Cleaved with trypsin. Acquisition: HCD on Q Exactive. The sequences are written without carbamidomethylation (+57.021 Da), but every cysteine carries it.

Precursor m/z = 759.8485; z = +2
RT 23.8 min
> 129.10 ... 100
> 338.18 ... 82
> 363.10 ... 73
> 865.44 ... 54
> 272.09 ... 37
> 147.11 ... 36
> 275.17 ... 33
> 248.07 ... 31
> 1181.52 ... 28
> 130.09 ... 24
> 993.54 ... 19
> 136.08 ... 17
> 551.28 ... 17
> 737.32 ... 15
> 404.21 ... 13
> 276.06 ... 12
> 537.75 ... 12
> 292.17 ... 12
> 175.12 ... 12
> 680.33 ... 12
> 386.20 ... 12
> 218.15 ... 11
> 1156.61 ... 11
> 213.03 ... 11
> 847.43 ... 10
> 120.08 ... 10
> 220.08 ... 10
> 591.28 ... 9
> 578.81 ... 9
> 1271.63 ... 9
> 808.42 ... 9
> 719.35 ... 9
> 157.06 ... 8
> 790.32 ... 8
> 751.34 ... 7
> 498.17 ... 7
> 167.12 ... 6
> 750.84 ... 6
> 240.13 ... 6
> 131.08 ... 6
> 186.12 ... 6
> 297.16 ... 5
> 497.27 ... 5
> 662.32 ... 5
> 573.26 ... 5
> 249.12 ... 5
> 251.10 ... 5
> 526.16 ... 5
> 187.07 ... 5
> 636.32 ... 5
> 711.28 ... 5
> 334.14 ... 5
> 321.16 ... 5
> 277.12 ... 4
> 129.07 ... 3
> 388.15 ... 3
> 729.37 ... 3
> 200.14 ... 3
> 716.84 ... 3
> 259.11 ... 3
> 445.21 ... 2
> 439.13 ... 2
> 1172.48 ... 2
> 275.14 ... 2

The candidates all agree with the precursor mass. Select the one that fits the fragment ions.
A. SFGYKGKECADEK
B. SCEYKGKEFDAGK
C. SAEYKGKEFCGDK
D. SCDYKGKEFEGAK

D

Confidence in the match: 99%
What each peak is:
  120.08 immonium F
  129.07 internal-GA
  129.10 y_1-H2O
  130.09 y_1-NH3
  136.08 immonium Y
  147.11 y_1
  186.12 internal-KG
  187.07 internal-EG
  200.14 y_2-H2O
  218.15 y_2
  220.08 a_2
  248.07 b_2
  249.12 internal-EF-CO
  259.11 internal-EF-H2O
  275.17 y_3
  276.06 internal-CD
  277.12 internal-EF
  292.17 internal-YK
  334.14 internal-FEG
  363.10 b_3
  386.20 y_4-H2O
  404.21 y_4
  439.13 internal-CDY
  497.27 y_9^2
  498.17 a_4
  526.16 b_4
  551.28 y_5
  578.81 y_10^2
  636.32 y_11^2
  662.32 y_6-H2O
  680.33 y_6
  711.28 b_6
  750.84 precursor-H2O^2
  751.34 precursor-NH3^2
  808.42 y_7
  847.43 y_8-H2O
  865.44 y_8
  993.54 y_9
  1156.61 y_10
  1271.63 y_11